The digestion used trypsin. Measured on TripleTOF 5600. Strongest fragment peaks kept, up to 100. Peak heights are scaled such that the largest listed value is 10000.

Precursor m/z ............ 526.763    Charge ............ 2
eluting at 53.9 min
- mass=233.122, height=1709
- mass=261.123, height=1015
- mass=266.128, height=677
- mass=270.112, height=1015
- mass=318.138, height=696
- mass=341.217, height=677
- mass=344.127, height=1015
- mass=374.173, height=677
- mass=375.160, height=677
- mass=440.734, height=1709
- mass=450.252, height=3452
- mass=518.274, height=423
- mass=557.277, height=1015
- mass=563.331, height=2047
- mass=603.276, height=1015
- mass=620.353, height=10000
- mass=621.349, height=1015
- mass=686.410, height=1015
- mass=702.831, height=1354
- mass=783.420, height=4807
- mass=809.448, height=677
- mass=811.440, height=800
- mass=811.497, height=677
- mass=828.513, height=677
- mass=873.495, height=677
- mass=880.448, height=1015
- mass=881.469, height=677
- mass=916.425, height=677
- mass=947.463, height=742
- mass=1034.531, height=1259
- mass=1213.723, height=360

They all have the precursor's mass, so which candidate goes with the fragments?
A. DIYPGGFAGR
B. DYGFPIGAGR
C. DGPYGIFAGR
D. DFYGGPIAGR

The answer is C.

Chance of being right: 99%
Ion assignments: internal PY = 261.123, b_3 = 270.112, y_8^2+ = 440.734, y_4 = 450.252, y_5 = 563.331, b_6 = 603.276, y_6 = 620.353, y_7 = 783.420